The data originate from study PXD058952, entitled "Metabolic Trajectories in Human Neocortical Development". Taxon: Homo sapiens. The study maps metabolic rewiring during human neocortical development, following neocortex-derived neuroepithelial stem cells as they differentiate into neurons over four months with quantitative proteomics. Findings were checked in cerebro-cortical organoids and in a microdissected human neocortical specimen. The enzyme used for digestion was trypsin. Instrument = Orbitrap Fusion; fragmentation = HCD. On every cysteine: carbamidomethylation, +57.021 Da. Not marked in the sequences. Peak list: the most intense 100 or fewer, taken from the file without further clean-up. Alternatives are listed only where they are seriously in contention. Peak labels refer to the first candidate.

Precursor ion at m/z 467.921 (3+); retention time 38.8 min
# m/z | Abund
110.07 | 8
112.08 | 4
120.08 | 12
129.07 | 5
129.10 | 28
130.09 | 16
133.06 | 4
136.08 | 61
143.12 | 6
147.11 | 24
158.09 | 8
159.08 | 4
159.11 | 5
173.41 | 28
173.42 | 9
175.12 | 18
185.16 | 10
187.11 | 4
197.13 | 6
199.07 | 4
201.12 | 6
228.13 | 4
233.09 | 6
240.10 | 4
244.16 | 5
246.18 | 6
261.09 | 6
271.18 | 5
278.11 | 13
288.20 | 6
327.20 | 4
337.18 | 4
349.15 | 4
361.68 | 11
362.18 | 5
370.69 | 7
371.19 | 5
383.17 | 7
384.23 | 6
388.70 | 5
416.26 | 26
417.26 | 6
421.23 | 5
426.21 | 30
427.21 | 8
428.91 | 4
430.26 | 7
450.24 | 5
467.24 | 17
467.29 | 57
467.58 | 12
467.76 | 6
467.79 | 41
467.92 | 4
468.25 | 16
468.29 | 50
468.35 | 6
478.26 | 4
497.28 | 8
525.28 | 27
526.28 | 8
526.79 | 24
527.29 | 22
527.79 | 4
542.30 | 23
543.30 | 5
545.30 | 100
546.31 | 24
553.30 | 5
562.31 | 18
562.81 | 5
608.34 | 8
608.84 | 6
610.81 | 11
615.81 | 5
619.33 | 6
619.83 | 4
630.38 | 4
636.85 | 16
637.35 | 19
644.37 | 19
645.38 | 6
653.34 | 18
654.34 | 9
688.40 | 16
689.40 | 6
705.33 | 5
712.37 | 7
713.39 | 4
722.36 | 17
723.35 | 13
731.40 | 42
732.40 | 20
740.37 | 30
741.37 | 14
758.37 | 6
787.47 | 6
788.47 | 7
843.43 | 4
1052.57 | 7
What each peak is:
175.12 y1
288.20 y2
416.26 y3
545.30 y4
644.37 y5
731.40 y6
608.34 y10 2+
636.85 y11 2+
758.37 b7
158.09 y1-NH3
271.18 y2-NH3
527.29 y4-H2O
713.39 y6-H2O
421.23 y7-H2O 2+
426.21 b4-H2O
525.28 b5-H2O
653.34 b6-H2O
740.37 b7-H2O
370.69 b7-H2O 2+
159.08 a2
371.19 b7-H2O 2+ iso1
417.26 y3 iso1
427.21 b4-H2O iso1
526.28 b5-H2O iso1
546.31 y4 iso1
608.84 y10 2+ iso1
637.35 y11 2+ iso1
645.38 y5 iso1
654.34 b6-H2O iso1
732.40 y6 iso1
741.37 b7-H2O iso1
Top hit: EGTRVQSVEQIR - secure
PTMs: none | Theoretical neutral mass: 1400.7372 Da | Bond coverage: 8 of 11 | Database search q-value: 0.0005 | Order not shown by the fragments: T3-Q6